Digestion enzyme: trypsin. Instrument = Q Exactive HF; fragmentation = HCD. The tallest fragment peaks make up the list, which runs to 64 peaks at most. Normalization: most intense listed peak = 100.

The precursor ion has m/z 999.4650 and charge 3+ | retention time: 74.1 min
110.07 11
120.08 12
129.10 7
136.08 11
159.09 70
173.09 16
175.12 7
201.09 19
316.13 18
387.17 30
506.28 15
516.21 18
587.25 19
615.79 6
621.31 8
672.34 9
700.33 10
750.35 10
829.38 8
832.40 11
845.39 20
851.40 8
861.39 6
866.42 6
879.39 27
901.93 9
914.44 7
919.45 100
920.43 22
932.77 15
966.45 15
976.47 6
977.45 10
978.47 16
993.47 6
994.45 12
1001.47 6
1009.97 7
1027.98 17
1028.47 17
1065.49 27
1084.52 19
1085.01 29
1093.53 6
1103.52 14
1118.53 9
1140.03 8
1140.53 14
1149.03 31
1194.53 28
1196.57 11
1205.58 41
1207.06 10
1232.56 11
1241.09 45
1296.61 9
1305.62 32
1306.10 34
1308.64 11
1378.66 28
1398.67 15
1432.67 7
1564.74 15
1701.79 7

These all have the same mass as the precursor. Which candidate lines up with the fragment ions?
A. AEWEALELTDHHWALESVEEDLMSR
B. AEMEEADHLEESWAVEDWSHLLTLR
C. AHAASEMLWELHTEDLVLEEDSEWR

Chosen: A (AEWEALELTDHHWALESVEEDLMSR).

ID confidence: 0.99
Annotation: y_1 (175.12), y_4 (506.28), y_5 (621.31), y_6 (750.35), y_7 (879.39), y_8 (978.47), y_9 (1065.49), y_10 (1194.53), y_12 (1378.66), y_13 (1564.74), y_14 (1701.79), y_14^2+ (851.40), y_16^2+ (977.45), y_17^2+ (1027.98), y_18^2+ (1084.52), y_19^2+ (1149.03), y_20^2+ (1205.58), y_21^2+ (1241.09), y_22^2+ (1305.62), y_23^2+ (1398.67), y_23^3+ (932.77), b_2 (201.09), b_3 (387.17), b_4 (516.21), b_5 (587.25), b_6 (700.33), b_7 (829.38), b_12 (1432.67), b_14^2+ (845.39), b_15^2+ (901.93), b_16^2+ (966.45), b_17^2+ (1009.97), y_7-18 (861.39), y_19-18^2+ (1140.03), y_20-18^2+ (1196.57), y_21-17^2+ (1232.56), y_22-18^2+ (1296.61), b_10-18 (1140.53), a_2 (173.09), a_6 (672.34), parent-18^3+ (993.47), int(EW) (316.13), imm(H) (110.07), imm(W) (159.09)